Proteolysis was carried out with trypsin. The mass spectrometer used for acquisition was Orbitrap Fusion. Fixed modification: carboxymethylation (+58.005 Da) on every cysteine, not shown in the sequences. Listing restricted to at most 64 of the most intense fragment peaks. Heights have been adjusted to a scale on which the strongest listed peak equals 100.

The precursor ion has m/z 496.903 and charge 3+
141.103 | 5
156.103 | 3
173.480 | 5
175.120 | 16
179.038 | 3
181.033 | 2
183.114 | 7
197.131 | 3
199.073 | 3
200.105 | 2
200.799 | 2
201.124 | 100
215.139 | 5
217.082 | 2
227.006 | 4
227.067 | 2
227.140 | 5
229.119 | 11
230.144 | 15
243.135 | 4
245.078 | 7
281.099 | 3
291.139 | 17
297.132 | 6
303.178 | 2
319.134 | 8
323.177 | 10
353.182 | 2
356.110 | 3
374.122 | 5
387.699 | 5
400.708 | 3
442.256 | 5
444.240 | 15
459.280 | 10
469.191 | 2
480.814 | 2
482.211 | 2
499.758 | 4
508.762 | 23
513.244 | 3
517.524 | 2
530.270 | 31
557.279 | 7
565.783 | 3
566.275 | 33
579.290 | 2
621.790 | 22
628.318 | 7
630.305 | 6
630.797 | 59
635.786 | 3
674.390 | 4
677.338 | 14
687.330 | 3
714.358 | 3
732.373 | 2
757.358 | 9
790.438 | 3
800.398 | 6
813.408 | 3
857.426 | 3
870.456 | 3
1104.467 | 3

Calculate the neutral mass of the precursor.
That works out to 1487.687 Da: (m/z − 1.00728) × 3.

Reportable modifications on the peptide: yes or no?
Yes. What should be reported: deamidation on N4.

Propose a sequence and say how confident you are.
{"DLEN[Deamidated]ELEADQRR": "near certain"}

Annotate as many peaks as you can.
201.124 = a2+, 630.797 = y10++, 566.275 = y9++, 508.762 = y8++, 621.790 = y10-H2O++, 175.120 = y1+, 230.144 = y3++, 444.240 = y7++, 229.119 = b2+, 459.280 = y3+, 323.177 = y5++, 757.358 = y6-NH3+, 245.078 = int EN[Deamidated], 557.279 = y4-NH3+, 628.318 = y5-NH3+, 442.256 = y3-NH3+, 215.139 = int LE-CO, 374.122 = int EN[Deamidated]E, 387.699 = y6++, 499.758 = y8-H2O++, 243.135 = int LE, 356.110 = int EN[Deamidated]E-H2O, 227.067 = int EN[Deamidated]-H2O, 217.082 = int EN[Deamidated]-CO

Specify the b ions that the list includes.
b2.

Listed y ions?
y1, y3, y5, y6, y7, y8, y9 and y10.